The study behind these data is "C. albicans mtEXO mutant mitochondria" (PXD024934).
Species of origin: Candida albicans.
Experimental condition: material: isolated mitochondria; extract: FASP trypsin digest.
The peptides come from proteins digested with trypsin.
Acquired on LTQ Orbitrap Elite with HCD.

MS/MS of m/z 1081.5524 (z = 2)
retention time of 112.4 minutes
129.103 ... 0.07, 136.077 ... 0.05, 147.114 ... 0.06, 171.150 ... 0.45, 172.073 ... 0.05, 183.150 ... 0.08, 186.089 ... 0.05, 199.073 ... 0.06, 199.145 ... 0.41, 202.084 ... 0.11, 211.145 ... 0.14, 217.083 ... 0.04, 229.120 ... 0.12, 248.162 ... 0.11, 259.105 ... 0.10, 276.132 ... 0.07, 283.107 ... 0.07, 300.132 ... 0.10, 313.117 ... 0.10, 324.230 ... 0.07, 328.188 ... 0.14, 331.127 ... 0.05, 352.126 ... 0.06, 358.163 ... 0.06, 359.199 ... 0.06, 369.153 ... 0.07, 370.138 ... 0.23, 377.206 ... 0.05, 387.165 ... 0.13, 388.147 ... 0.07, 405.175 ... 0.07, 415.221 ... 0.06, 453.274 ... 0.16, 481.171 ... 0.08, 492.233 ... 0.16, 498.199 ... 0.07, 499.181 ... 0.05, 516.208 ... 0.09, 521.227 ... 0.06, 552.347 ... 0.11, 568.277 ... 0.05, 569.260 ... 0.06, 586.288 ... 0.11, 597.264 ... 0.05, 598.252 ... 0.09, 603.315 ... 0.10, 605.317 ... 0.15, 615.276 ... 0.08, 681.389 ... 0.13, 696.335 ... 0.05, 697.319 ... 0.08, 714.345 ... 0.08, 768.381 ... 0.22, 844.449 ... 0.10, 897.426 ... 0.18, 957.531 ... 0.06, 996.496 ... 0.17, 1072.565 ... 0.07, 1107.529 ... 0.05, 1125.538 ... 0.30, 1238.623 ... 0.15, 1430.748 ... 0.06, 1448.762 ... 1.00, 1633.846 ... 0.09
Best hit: VVESNGQPLIEVEYLDETK - 99%
Modified residues: none
Theoretical neutral mass: 2161.0790 Da
Error: +5.2 ppm
Explained intensity: 81%
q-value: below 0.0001
Source protein: Hsp70 chaperone Ssb (SSB1, Q5A397)
Protein positions: 96-114
Neutral mass: 2161.090 Da
Fragment assignments: 147.114 (y1), 248.162 (y2), 377.206 (y3), 492.233 (y4), 605.317 (y5), 768.381 (y6), 897.426 (y7), 996.496 (y8), 1125.538 (y9), 1238.623 (y10), 1448.762 (y12), 1633.846 (y14), 199.145 (b2), 328.188 (b3), 415.221 (b4), 586.288 (b6), 714.345 (b7), 129.103 (y1-H2O), 359.199 (y3-H2O), 1107.529 (y9-H2O), 1430.748 (y12-H2O), 568.277 (b6-H2O), 569.260 (b6-NH3), 696.335 (b7-H2O), 697.319 (b7-NH3), 171.150 (a2), 172.073 (int. NG), 183.150 (int. PL-CO), 186.089 (int. GQ), 199.073 (int. ES-H2O), 202.084 (int. SN), 211.145 (int. PL), 217.083 (int. ES), 229.120 (int. VE), 259.105 (int. SNG), 300.132 (int. NGQ), 313.117 (int. ESN-H2O), 324.230 (int. PLI), 331.127 (int. ESN), 358.163 (int. EVE), 387.165 (int. SNGQ), 388.147 (int. ESNG), 453.274 (int. PLIE), 521.227 (int. EVEY), 552.347 (int. PLIEV), 681.389 (int. PLIEVE), 136.077 (imm(Y))